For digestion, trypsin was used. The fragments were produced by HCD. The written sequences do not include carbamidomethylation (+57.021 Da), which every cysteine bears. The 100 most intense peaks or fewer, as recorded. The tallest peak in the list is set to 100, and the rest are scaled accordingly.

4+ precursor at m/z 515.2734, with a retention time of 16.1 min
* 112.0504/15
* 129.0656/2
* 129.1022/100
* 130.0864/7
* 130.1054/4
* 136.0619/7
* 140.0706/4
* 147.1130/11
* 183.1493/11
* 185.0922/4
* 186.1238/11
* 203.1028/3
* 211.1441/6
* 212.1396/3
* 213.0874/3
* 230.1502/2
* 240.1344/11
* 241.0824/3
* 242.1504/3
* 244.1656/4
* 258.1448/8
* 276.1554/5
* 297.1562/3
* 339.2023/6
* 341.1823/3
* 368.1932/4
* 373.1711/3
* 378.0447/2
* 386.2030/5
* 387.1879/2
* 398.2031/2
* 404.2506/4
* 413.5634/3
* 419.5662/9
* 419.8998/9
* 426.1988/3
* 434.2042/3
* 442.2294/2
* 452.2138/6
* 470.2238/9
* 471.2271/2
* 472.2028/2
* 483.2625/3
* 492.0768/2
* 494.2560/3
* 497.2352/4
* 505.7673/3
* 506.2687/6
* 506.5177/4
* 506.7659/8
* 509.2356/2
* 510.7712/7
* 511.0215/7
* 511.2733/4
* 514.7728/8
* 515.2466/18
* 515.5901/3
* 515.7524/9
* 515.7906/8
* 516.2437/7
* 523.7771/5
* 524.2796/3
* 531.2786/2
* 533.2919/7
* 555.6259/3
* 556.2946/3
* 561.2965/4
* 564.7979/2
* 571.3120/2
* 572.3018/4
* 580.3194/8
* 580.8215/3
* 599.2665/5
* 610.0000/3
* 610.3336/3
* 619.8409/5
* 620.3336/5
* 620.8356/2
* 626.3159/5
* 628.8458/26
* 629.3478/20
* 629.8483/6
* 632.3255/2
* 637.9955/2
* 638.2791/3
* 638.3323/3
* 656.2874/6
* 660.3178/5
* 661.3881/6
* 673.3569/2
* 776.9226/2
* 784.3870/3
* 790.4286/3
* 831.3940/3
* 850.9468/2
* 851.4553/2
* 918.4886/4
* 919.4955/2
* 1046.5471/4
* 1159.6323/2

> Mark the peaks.
129.1022 y1-H2O | 130.0864 y1-NH3 | 130.1054 y1-H2O iso1 | 147.1130 y1 | 203.1028 a2 | 213.0874 b2-H2O | 258.1448 y2-H2O | 276.1554 y2 | 339.2023 internal-PLQ | 341.1823 b3-H2O | 368.1932 internal-QEK-H2O | 386.2030 internal-QEK | 387.1879 internal-KEE | 404.2506 y3 | 419.5662 y10+++ | 419.8998 y10+++ iso1 | 470.2238 b4-H2O | 471.2271 b4-H2O iso1 | 506.7659 b9++ | 510.7712 precursor-H2O++++ | 511.0215 precursor-NH3++++ | 511.2733 precursor-NH3++++ iso1 | 515.2466 internal-QEKE | 523.7771 y8++ | 524.2796 y8++ iso1 | 533.2919 y4 | 571.3120 y9-H2O++ | 580.3194 y9++ | 580.8215 y9++ iso1 | 599.2665 b5-H2O | 610.0000 y15+++ | 610.3336 y15+++ iso1 | 619.8409 y10-H2O++ | 620.3336 y10-NH3++ | 620.8356 y10-NH3++ iso1 | 626.3159 b11-NH3++ | 628.8458 y10++ | 629.3478 y10++ iso1 | 629.8483 y10++ iso2 | 637.9955 b16+++ | 638.3323 b16+++ iso1 | 656.2874 b6-H2O | 661.3881 y5 | 776.9226 y13-H2O++ | 784.3870 b7-H2O | 790.4286 y6 | 918.4886 y7 | 919.4955 y7 iso1 | 1046.5471 y8 | 1159.6323 y9

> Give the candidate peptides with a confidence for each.
1) ETKEEGKPLQQEKEKEK, probability 99%